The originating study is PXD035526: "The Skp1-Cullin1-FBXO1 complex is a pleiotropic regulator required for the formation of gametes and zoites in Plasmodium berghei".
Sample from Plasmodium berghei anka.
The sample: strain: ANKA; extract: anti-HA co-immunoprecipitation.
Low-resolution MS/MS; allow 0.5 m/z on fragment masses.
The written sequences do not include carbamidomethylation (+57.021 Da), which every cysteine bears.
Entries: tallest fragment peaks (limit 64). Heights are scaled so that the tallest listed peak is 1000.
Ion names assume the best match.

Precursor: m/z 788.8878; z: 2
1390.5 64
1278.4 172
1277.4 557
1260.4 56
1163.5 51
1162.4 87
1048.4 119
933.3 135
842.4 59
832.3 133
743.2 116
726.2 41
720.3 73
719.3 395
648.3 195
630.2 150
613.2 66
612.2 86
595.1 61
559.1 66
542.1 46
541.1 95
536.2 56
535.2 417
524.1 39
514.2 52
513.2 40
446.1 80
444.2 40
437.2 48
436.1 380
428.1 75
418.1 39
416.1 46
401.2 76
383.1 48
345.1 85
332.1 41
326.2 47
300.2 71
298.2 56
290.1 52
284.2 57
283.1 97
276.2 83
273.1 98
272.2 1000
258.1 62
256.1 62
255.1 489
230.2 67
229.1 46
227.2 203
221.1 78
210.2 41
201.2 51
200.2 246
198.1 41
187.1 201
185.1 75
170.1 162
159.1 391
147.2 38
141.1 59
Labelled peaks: a2 (272.2), y11 (1277.4), y4 (535.2), y6 (719.3), y3 (436.1), y5 (648.3), y11 isotope (1278.4), y5-H2O or y11-H2O++ (630.2), y8 (933.3), y7 (832.3), y9 (1048.4), b2-NH3 (283.1), y2 (276.2), y6 isotope (720.3), b2 (300.2), y12 (1390.5), y2-H2O (258.1), y4 isotope (536.2), y11-NH3 (1260.4), y3 isotope (437.2), y3-H2O (418.1), y1 (147.2)
Match: WINN[+0.9840]DTIAIVCEK (low, 55%); WIN[+0.9840]NDTIAIVCEK (low, 45%)
Neutral mass: 1575.761 Da